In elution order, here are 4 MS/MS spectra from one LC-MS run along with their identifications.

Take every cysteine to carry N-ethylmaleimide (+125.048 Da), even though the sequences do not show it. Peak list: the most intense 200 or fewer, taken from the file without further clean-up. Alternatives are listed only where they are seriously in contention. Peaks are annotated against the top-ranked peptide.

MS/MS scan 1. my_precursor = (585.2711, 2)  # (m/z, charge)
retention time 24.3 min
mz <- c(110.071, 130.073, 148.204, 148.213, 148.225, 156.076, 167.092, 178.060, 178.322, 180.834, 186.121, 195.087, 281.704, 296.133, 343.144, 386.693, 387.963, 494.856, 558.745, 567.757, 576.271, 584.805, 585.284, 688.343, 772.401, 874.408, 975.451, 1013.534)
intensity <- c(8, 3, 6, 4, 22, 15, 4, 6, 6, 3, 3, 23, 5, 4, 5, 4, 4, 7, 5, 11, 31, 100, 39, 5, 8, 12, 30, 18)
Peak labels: 688.343 (y5); 874.408 (y7); 975.451 (y8); 195.087 (b2); 296.133 (b3); 167.092 (a2); 110.071 (imm(H))
Call: GHTGEVSCVR
Assignment confidence: 90%

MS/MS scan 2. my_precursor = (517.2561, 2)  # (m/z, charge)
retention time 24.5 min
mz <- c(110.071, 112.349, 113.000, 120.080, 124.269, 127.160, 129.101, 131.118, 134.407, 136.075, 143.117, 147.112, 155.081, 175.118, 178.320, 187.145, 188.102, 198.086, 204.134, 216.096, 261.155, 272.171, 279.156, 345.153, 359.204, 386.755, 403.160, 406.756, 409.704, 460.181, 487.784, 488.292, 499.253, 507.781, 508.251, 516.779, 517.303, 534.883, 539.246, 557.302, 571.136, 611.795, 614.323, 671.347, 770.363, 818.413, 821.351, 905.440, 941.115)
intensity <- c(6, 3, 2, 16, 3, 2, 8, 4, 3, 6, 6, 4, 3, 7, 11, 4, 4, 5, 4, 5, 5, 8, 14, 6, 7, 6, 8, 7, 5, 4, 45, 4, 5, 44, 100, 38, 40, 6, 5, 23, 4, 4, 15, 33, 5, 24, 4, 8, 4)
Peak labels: 175.118 (y1); 272.171 (y2); 359.204 (y3); 557.302 (y5); 279.156 (y5^2); 614.323 (y6); 671.347 (y7); 818.413 (y8); 409.704 (y8^2); 905.440 (y9); 216.096 (b2); 198.086 (b2-18); 345.153 (b3-18); 403.160 (b4-17); 460.181 (b5-17); 188.102 (a2); 508.251 (precursor-18^2); 155.081 (int. GP); 120.080 (imm(F))
Call: QSFGGPTSPR
Assignment confidence: 99%

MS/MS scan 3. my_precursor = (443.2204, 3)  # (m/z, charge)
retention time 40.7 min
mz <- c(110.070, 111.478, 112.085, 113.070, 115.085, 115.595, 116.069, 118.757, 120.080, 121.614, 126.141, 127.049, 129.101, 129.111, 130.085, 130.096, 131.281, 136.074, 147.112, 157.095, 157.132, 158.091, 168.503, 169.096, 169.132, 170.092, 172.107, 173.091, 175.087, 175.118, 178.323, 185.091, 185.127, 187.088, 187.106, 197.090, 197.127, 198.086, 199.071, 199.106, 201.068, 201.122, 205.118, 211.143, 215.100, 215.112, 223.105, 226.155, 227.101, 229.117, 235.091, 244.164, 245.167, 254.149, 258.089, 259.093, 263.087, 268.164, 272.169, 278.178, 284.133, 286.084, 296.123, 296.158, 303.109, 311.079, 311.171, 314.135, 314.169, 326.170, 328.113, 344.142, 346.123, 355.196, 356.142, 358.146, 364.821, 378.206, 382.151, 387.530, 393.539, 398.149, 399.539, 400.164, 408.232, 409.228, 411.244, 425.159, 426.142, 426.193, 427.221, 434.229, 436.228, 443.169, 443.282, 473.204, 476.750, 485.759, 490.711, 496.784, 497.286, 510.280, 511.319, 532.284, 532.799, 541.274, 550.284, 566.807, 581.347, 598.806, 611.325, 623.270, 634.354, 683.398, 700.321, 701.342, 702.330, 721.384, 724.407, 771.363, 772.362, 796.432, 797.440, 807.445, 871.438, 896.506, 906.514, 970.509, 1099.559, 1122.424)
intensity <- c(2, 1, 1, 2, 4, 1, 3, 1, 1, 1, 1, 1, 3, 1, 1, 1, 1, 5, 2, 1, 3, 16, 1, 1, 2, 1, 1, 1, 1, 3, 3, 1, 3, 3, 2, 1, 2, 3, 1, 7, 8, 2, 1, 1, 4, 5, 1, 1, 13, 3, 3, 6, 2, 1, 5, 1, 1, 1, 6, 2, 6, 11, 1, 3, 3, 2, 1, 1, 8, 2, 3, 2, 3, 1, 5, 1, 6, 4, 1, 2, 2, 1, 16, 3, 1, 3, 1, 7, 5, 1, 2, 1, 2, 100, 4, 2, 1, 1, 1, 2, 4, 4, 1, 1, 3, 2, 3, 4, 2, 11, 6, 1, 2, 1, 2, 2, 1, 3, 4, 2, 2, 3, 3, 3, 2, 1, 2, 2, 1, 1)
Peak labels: 175.118 (y1); 272.169 (y2); 409.228 (y3); 205.118 (y3^2); 510.280 (y4); 611.325 (y5); 724.407 (y6); 871.438 (y7); 436.228 (y7^2); 970.509 (y8); 485.759 (y8^2); 1099.559 (y9); 550.284 (y9^2); 598.806 (y10^2); 399.539 (y10^3); 358.146 (b3); 158.091 (y1-17); 807.445 (y7-64); 427.221 (y7-18^2); 906.514 (y8-64); 476.750 (y8-18^2); 541.274 (y9-18^2); 566.807 (y10-64^2); 326.170 (int. PEV); 473.204 (int. PEVM(ox)); 110.070 (imm(H)); 112.085 (imm(R-17)); 129.111 (imm(R))
Call: MPEVM(ox)LTTHPR
Assignment confidence: 99%

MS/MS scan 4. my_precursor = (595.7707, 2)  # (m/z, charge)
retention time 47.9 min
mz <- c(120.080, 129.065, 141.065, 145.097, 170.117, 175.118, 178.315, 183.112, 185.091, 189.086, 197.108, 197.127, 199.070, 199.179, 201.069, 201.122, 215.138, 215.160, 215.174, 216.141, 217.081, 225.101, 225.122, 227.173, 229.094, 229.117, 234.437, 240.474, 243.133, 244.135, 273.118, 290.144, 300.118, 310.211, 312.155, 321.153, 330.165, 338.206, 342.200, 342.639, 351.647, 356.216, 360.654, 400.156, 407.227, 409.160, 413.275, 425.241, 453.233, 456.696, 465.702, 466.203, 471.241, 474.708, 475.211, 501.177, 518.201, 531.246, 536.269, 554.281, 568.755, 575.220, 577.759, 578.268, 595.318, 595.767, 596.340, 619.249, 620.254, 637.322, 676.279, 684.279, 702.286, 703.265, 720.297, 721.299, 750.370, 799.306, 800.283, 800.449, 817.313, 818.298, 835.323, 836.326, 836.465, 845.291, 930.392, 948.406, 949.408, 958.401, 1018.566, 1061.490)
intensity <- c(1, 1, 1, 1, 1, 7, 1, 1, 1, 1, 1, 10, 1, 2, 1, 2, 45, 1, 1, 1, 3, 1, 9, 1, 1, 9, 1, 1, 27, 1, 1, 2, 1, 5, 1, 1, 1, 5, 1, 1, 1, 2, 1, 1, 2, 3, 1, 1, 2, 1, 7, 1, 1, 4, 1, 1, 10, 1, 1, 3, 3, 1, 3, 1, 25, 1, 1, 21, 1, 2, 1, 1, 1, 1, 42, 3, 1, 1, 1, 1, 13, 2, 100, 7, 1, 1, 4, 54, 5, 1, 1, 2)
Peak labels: 175.118 (y1); 290.144 (y2); 518.201 (y3); 619.249 (y4); 720.297 (y5); 360.654 (y5^2); 835.323 (y6); 948.406 (y7); 474.708 (y7^2); 1061.490 (y8); 531.246 (y8^2); 243.133 (b2); 356.216 (b3); 471.241 (b4); 273.118 (y2-17); 501.177 (y3-17); 702.286 (y5-18); 703.265 (y5-17); 351.647 (y5-18^2); 817.313 (y6-18); 818.298 (y6-17); 409.160 (y6-18^2); 930.392 (y7-18); 465.702 (y7-18^2); 225.122 (b2-18); 338.206 (b3-18); 453.233 (b4-18); 554.281 (b5-18); 215.138 (a2); 595.767 (precursor^2); 189.086 (int. DT-28); 199.070 (int. DT-18); 199.179 (int. LI-28); 201.122 (int. ID-28); 217.081 (int. DT); 227.173 (int. LI); 229.117 (int. ID); 312.155 (int. IDT-18); 330.165 (int. IDT); 342.200 (int. LID); 216.141 (a2 13C); 244.135 (b2 13C); 466.203 (y7-18^2 13C); 475.211 (y7^2 13C); 620.254 (y4 13C); 721.299 (y5 13C); 836.326 (y6 13C); 949.408 (y7 13C)
Call: ELIDTTCDR
Assignment confidence: 99%

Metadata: The study covers Yarrowia lipolytica and Rhodotorula toruloides. Sample details: strain: IFO0880; material: cells; method: label-free data-dependent acquisition, Orbitrap Fusion Lumos. Digestion enzyme: trypsin. Precursor fragmentation: HCD.